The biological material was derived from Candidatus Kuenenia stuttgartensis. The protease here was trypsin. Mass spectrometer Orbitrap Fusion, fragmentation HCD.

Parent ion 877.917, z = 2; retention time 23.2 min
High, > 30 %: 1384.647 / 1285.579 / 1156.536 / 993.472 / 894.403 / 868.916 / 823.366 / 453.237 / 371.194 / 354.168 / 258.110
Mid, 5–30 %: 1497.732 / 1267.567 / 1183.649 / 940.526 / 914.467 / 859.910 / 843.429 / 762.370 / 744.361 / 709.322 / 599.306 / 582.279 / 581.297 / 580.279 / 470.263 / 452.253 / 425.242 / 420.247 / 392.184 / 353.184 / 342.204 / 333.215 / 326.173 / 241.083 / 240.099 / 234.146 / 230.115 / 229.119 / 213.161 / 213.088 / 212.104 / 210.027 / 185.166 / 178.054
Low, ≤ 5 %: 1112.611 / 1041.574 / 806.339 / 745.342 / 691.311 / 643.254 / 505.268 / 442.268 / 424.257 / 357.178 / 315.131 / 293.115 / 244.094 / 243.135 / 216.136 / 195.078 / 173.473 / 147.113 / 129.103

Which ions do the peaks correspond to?
  147.113 y1 +K
  234.146 y2 +S
  333.215 y3 +V
  420.247 y4 +S
  580.279 y5 +C[+57.0215]
  709.322 y6 +E
  823.366 y7 +N
  894.403 y8 +A
  993.472 y9 +V
  1156.536 y10 +Y
  1285.579 y11 +E
  1384.647 y12 +V
  1497.732 y13 +L
  258.110 b2 +QE
  371.194 b3 +L
  470.263 b4 +V
  599.306 b5 +E
  762.370 b6 +Y
  129.103 y1-H2O
  216.136 y2-H2O
  691.311 y6-H2O
  806.339 y7-NH3
  1267.567 y11-H2O
  240.099 b2-H2O
  241.083 b2-NH3
  353.184 b3-H2O
  354.168 b3-NH3
  452.253 b4-H2O
  453.237 b4-NH3
  581.297 b5-H2O
  582.279 b5-NH3
  744.361 b6-H2O
  745.342 b6-NH3
  843.429 b7-H2O
  914.467 b8-H2O
  230.115 a2
  442.268 a4
  868.916 prec-H2O++
  185.166 LV-CO internal
  213.161 LV internal
  229.119 VE internal
  243.135 EL internal
  244.094 NE internal
  293.115 EY internal
  315.131 ANE internal
  342.204 ELV internal
  392.184 VEY internal
  505.268 LVEY internal

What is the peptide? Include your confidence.
1. QELVEYVANEC[+57.0215]SVSK, probability 0.99

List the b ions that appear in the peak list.
b2, b3, b4, b5 and b6.

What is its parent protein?
DNA-binding protein HU-alpha (hup, Q1Q4Q2, Kuenenia stuttgartiensis), residues 4 to 18.